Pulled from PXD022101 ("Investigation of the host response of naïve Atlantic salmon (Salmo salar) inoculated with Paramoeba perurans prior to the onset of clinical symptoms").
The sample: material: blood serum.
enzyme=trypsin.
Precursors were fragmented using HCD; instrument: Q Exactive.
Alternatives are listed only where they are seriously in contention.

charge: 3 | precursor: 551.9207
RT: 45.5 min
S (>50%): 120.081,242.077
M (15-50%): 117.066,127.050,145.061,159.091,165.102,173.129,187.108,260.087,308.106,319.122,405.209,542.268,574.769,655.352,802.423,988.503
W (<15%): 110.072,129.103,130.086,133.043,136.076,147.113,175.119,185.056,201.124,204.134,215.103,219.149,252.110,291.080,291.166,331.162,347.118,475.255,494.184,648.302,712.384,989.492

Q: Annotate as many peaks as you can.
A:
147.113 y1
204.134 y2
291.166 y3
405.209 y4
542.268 y5
655.352 y6
802.423 y7
988.503 y8
574.769 y9 2+
648.302 y10 2+
145.061 b2
260.087 b3
129.103 y1-H2O
130.086 y1-NH3
187.108 y2-NH3
127.050 b2-H2O
242.077 b3-H2O
117.066 a2
215.103 int(DV)
252.110 int(HN)
308.106 int(FC[Carbamidomethyl])
319.122 int(C[Carbamidomethyl]W-CO)
347.118 int(C[Carbamidomethyl]W)
494.184 int(FC[Carbamidomethyl]W)
110.072 immonium H
120.081 immonium F
133.043 immonium C(cam)
159.091 immonium W

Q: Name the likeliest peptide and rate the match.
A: GSDVFC[Carbamidomethyl]WFIHNSGK (confidence 99%)

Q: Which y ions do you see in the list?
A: y1, y2, y3, y4, y5, y6, y7, y8, y9 and y10.

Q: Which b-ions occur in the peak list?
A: b2 and b3.

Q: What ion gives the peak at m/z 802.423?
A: The annotation at m/z 802.423 is y7, which stands for the last 7 residues (FIHNSGK), charge 1+.

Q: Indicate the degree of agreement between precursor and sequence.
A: The theoretical value, m/z 551.9208, yields a relative error of -0.2 ppm.